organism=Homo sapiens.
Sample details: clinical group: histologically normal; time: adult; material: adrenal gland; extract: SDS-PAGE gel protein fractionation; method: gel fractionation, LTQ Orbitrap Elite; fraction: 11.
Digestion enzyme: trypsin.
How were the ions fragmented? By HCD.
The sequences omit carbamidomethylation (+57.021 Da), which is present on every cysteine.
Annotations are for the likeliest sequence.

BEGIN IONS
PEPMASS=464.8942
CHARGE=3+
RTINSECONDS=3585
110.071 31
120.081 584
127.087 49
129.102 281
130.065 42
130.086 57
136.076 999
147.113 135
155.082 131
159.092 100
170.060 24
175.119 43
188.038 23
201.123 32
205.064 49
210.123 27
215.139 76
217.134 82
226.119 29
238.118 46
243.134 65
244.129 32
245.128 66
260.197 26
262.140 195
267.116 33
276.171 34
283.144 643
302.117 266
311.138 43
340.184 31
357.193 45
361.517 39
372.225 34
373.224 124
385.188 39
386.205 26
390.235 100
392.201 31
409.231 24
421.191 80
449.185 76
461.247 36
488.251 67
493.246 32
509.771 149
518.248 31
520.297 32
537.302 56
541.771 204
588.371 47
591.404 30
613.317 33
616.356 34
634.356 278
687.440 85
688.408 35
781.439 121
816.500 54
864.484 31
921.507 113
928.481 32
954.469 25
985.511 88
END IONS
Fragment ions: 147.113: y(1)+ +K, 262.140: y(2)+ +D, 390.235: y(3)+ +K, 537.302: y(4)+ +F, 634.356: y(5)+ +P, 493.246: y(8)++ +GM[Oxidation]F, 541.771: y(9)++ +P, 361.517: y(9)+++, 311.138: b(2)+ +YF, 129.102: y(1)-H2O+, 130.086: y(1)-NH3+, 244.129: y(2)-H2O+, 372.225: y(3)-H2O+, 461.247: y(8)-CH4SO++, 509.771: y(9)-CH4SO++, 283.144: a(2)+, 127.087: int PG-CO, 155.082: int PG, 205.064: int GM[Oxidation], 217.134: int FP-CO, 245.128: int FP, 276.171: int FK, 302.117: int PGM[Oxidation], 373.224: int PFK, 449.185: int FPGM[Oxidation], 488.251: int PFKD, 120.081: imm(F), 136.076: imm(Y)
ID: YFPGM[Oxidation]FPFKDK - 0.99
Theoretical neutral mass: 1391.6584 Da | Precursor error: +1.7 ppm | Intensity explained: 74% | Neutral mass: 1391.661 Da